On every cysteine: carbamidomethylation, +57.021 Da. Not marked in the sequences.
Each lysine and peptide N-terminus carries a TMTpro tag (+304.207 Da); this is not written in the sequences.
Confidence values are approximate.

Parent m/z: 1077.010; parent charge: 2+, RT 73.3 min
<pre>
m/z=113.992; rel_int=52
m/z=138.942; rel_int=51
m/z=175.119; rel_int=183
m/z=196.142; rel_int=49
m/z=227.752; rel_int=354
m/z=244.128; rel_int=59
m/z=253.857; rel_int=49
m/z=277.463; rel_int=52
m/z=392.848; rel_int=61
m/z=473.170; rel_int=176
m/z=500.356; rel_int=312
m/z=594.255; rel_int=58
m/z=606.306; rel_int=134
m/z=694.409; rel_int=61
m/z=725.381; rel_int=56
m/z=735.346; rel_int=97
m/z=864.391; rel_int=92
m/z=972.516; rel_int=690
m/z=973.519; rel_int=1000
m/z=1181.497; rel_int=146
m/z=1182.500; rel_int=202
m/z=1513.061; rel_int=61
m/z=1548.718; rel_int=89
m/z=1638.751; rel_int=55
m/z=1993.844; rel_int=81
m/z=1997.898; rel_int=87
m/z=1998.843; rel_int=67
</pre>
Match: GEDEEMADPMEDVIIR (0.90)
PTMs: only the fixed ones
Theoretical neutral mass: 2151.9989 Da
Explained intensity: 46%
Backbone bonds with an ion: 6 of 15
Protein's organism: Homo sapiens
Residues whose order the peaks leave open: G1-D3, M6-D8, P9-D12, V13-I15
Ion assignments: {"972.516": "y8+", "500.356": "y4+", "1182.500": "b8+ iso1", "175.119": "y1+", "473.170": "internal DPME", "1181.497": "b8+", "606.306": "b3+", "735.346": "b4+", "864.391": "b5+"}

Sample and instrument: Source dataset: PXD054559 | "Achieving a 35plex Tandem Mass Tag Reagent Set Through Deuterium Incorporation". The origin of the sample is Homo sapiens. The sample: material: cells. Proteins were proteolysed with trypsin. Acquired with HCD fragmentation.